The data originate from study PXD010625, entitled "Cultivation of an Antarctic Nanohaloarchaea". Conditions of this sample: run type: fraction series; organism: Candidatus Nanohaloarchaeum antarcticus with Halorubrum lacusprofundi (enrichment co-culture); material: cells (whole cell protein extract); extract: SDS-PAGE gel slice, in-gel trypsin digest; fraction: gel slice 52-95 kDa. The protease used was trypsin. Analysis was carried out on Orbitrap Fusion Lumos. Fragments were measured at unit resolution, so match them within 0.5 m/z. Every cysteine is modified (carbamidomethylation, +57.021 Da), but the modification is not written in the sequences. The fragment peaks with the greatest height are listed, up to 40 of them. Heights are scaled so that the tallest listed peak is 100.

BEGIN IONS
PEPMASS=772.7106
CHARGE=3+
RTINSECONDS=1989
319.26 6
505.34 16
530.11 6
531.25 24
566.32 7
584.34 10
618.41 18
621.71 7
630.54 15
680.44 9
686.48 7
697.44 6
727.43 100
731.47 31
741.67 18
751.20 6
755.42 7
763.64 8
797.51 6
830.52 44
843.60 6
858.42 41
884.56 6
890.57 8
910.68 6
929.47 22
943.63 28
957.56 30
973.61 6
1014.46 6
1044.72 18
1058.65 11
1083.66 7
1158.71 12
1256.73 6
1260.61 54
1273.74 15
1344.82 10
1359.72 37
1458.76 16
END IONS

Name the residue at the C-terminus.
That is arginine (R).

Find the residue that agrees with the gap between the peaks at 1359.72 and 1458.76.
Taking the difference yields 99.04, in agreement with valine (V), residue mass 99.07.

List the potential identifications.
KLWEESGVESDVVMPVPDSGR 99%

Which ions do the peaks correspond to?
y3 at 319.26, b9 2+ at 530.11, y5 at 531.25, b12 2+ at 680.44, b5 at 686.48, y7 at 727.43, b6-H2O at 755.42, y15-H2O 2+ at 763.64, b7 at 830.52, y8 at 858.42, b16-H2O 2+ at 884.56, b8 at 929.47, y9 at 957.56, b9 at 1058.65, b11 at 1260.61, b12 at 1359.72, b13 at 1458.76

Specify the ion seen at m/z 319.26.
You are looking at y3 at m/z 319.26, which corresponds to the last 3 residues (SGR), charge 1+.